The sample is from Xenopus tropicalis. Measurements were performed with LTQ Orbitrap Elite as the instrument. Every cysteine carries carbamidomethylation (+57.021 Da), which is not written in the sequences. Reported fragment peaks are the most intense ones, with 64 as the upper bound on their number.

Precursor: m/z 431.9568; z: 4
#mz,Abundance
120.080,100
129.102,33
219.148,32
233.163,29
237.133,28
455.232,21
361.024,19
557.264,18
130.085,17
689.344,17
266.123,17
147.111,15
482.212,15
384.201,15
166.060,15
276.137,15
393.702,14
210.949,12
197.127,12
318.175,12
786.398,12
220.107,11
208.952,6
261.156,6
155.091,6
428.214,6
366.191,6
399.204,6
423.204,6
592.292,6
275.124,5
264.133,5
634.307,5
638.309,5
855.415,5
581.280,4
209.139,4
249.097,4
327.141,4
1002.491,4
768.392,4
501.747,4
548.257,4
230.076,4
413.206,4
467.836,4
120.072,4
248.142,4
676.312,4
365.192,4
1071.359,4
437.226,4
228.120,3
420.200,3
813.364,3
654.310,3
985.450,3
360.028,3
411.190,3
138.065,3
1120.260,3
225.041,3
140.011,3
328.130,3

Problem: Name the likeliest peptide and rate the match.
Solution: LFVHQFS(ph)PPHHGNK
Conf.: very high

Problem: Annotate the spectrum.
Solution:
  120.08 imm. F
  129.10 y1-H2O
  130.09 y1-NH3
  147.11 y1
  209.14 VH-CO internal
  228.12 y4(2+)
  233.16 a2
  237.13 VH internal
  248.14 QF-CO internal
  261.16 b2
  266.12 HQ internal
  275.12 HH internal
  276.14 QF internal
  318.18 y3
  365.19 VHQ internal
  384.20 FVH internal
  393.70 y7(2+)
  428.21 y8-H3PO4(2+)
  437.23 y4-H2O
  455.23 y4
  501.75 y9-H3PO4(2+)
  592.29 y5
  634.31 y11-H3PO4(2+)
  689.34 y6
  786.40 y7
  855.42 y8-H3PO4
  1002.49 y9-H3PO4

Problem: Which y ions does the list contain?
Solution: y1, y3, y4, y5, y6 and y7.

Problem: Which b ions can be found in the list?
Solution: b2.

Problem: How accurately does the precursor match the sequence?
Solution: Referenced to the computed m/z of 431.9569, the error is -0.2 ppm.

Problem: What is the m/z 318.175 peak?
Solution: The peak at m/z 318.175 is the ion y3, which here means the last 3 residues (GNK), charge 1+.